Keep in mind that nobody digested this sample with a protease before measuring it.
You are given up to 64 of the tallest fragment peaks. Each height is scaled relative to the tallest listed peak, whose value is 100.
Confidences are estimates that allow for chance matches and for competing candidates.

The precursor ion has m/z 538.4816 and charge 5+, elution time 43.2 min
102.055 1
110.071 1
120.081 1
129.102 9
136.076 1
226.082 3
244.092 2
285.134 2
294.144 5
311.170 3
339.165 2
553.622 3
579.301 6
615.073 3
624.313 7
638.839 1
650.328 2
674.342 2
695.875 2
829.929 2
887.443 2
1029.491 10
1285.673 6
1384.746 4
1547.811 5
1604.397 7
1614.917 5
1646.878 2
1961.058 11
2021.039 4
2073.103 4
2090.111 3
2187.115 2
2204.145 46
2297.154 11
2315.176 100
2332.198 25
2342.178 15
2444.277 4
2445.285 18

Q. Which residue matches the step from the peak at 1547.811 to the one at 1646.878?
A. With a residue mass of 99.068, valine (V) matches the gap of 99.067.

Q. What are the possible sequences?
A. ENIQNEWKVYVKKPLDREERD - 0.99

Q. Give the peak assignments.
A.
- y(18)-17, 2315.176
- y(17), 2204.145
- y(18), 2332.198
- y(19), 2445.285
- y(15), 1961.058
- y(8), 1029.491
- y(9)^2, 579.301
- y(10), 1285.673
- y(12), 1547.811
- y(11), 1384.746
- y(16), 2090.111
- b(2)-18, 226.082
- y(17)-17, 2187.115
- y(13), 1646.878
- b(3)-18, 339.165
- b(2), 244.092
- imm. Y, 136.076
- a(1), 102.055

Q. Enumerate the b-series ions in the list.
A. b2.